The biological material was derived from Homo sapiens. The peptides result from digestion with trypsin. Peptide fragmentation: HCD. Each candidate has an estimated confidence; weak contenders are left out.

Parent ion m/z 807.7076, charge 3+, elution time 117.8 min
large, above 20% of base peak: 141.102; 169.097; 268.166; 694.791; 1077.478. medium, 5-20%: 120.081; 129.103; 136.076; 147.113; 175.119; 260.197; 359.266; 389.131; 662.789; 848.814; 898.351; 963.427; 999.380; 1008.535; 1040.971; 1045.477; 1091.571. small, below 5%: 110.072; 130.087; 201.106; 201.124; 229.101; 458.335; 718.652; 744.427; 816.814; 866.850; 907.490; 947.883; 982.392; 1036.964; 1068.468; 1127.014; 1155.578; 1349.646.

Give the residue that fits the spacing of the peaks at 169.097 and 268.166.
Measured gap 99.069 versus residue mass 99.068: a match to valine (V).

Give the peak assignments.
* 147.113 = y1
* 260.197 = y2
* 359.266 = y3
* 458.335 = y4
* 744.427 = y7
* 907.490 = y8
* 1008.535 = y9
* 1155.578 = y10
* 1349.646 = y12
* 963.427 = y16^2
* 1077.478 = y18^2
* 718.652 = y18^3
* 1127.014 = y19^2
* 169.097 = b2
* 268.166 = b3
* 982.392 = b17^2
* 129.103 = y1-H2O
* 130.087 = y1-NH3
* 1091.571 = y10-CH4SO
* 1045.477 = y18-CH4SO^2
* 1068.468 = y18-H2O^2
* 141.102 = a2
* 201.106 = internal PM-CO
* 229.101 = internal PM
* 389.131 = internal PMC(+57.02)
* 110.072 = imm H
* 136.076 = imm Y

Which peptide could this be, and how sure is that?
PAVPMC(+57.02)WTEGHM(+15.99)TYGNDVVLK
ID confidence: confident